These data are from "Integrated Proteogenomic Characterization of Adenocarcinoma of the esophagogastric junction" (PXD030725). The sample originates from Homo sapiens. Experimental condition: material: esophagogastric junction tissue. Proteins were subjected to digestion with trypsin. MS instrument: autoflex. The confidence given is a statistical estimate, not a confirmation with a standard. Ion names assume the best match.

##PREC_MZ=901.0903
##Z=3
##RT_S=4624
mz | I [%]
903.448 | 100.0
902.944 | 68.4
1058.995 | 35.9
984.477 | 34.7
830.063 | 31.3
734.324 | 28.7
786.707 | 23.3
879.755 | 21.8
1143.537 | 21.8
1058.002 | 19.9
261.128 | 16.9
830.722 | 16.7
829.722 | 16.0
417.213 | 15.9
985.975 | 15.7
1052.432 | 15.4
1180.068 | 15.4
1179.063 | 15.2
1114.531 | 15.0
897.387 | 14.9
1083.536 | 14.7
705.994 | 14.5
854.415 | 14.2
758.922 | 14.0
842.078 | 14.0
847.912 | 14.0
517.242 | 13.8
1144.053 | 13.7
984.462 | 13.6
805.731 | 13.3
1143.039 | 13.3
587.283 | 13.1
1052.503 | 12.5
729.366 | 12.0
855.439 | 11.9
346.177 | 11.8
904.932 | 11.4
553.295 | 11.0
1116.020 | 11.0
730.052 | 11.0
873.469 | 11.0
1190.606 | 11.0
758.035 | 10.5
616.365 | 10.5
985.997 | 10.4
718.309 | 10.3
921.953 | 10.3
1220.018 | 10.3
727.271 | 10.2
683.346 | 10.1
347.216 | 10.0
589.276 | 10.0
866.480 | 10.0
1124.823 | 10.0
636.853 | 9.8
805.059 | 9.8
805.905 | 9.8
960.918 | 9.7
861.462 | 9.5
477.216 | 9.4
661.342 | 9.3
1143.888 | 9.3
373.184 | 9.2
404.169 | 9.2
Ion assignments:
805.905,y13^2
854.415,y14^2 +P
902.944,y15^2 +P
984.477,y16^2 +Y
1058.002,y17^2 +M[+15.9949]
1114.531,y18^2 +L
1143.039,y19^2 +G
829.722,y21^3 +MA
587.283,b6
734.324,b7 +M[+15.9949]
897.387,b8 +Y
261.128,y2-NH3
879.755,parent-CH4SO^3
830.063,y21^3 13C
903.448,y15^2 13C
1143.537,y19^2 13C
Sequence: DVMAGLM[+15.9949]YPPPLYDAHELWHAMK [0.90]
Modifications: oxidation on M7; Formula: C124H181N29O33S3; Calculated monoisotopic mass: 2700.2539 Da; Intensity explained: 42%; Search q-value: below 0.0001; Source protein: Annexin A10 (ANXA10, Q9UJ72); Position in protein: 81-103; Protein's organism: Homo sapiens; Observed mass: 2700.249 Da; Residues the ladder does not order: D1-V2, M3-A4, P11-K23